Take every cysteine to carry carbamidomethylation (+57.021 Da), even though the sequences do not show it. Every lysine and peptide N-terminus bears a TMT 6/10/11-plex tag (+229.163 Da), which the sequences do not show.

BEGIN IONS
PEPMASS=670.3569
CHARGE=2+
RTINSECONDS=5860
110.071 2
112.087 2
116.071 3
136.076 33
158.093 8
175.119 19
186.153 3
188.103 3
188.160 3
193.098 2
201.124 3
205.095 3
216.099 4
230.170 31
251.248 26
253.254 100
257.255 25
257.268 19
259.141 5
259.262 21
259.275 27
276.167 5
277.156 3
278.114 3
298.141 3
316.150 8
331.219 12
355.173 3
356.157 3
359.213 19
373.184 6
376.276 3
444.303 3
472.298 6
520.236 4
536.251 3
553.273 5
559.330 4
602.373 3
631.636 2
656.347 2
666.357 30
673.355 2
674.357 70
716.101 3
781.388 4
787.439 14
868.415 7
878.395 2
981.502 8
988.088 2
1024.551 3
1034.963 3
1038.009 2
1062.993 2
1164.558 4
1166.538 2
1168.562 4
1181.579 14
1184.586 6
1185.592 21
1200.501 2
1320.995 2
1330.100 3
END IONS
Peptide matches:
- EISDIYNTR (99%)
Modifications: only the fixed ones
Calculated monoisotopic mass: 1338.6982 Da
Precursor mass error: +0.8 ppm
Bonds covered: 7 of 8
Stretches of unproven order: Y6-N7
Marked peaks: 175.119 is y1, 276.167 is y2, 553.273 is y4, 666.357 is y5, 781.388 is y6, 868.415 is y7, 981.502 is y8, 359.213 is b1, 472.298 is b2, 559.330 is b3, 674.357 is b4, 787.439 is b5, 158.093 is y1-NH3, 259.141 is y2-NH3, 373.184 is y3-NH3, 536.251 is y4-NH3, 656.347 is b4-H2O, 331.219 is a1, 444.303 is a2, 188.103 is internal NT-CO, 201.124 is internal IS, 216.099 is internal NT, 277.156 is internal IY, 278.114 is internal YN, 298.141 is internal ISD-H2O, 316.150 is internal ISD, 112.087 is imm(R-NH3), 136.076 is imm(Y), 230.170 is whole tag

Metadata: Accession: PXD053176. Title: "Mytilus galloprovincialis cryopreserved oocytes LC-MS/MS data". Sample source (organism): Mytilus galloprovincialis. Sample conditions: material: oocytes; multiplexed conditions: seawater control, DMSO 1.5 M, ethylene glycol 1.5 M, each cryoprotectant with flash freezing or monitored slow freezing; fraction: 2. The peptides come from proteins digested with trypsin. MS/MS acquired on LTQ Orbitrap Elite.